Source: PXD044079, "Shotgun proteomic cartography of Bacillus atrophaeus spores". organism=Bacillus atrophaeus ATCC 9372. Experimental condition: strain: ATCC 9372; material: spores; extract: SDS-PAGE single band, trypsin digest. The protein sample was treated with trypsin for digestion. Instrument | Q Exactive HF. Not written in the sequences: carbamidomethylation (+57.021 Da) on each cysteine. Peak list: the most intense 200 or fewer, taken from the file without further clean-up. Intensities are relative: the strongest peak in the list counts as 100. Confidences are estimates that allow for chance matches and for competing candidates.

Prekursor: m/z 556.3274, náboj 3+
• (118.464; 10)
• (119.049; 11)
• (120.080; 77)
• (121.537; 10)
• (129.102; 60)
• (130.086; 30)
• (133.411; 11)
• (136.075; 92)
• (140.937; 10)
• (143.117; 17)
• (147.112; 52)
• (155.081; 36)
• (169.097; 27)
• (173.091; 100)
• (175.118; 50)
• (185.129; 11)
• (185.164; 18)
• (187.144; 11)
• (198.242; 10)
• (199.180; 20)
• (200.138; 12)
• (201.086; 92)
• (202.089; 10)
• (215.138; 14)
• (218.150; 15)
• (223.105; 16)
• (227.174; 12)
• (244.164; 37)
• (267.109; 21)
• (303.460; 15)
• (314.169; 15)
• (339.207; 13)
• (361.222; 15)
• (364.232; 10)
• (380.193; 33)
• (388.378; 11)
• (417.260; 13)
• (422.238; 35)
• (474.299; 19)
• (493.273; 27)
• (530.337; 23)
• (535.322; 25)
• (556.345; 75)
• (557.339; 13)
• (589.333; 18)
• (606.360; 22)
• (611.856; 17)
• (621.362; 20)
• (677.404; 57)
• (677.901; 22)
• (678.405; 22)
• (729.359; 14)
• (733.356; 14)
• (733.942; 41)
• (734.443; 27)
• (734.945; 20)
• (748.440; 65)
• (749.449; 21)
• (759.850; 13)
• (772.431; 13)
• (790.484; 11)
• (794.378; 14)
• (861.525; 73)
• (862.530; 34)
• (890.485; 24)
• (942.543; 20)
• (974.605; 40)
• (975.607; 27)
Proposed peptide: AELIEHLLAFLNKR
Estimated confidence: 0.99
Modified residues: none | Formula: C77H127N21O20 | Intensity explained: 52% | Bonds covered: 9 of 13 | From protein: Histidine ammonia-lyase (hutH, A0ABM5M2N5) | Residues: 115-128 | Taxon: Bacillus atrophaeus | Measured neutral mass: 1665.960 Da
Peak labels: 120.08 immonium F, 173.09 a2, 175.12 y1, 185.13 int. LA, 199.18 int. LI-CO, 201.09 b2, 202.09 b2 M+1, 227.17 int. LI, 267.11 int. EH, 314.17 b3, 339.21 y5^2, 364.23 int. HLL, 380.19 int. IEH, 417.26 y3, 493.27 int. LIEH, 530.34 y4, 611.86 y10-H2O^2, 677.40 y5, 678.41 y5 M+1, 733.94 y12^2, 734.44 y12^2 M+1, 734.95 y12^2 M+2, 748.44 y6, 749.45 y6 M+1, 861.53 y7, 862.53 y7 M+1, 974.61 y8, 975.61 y8 M+1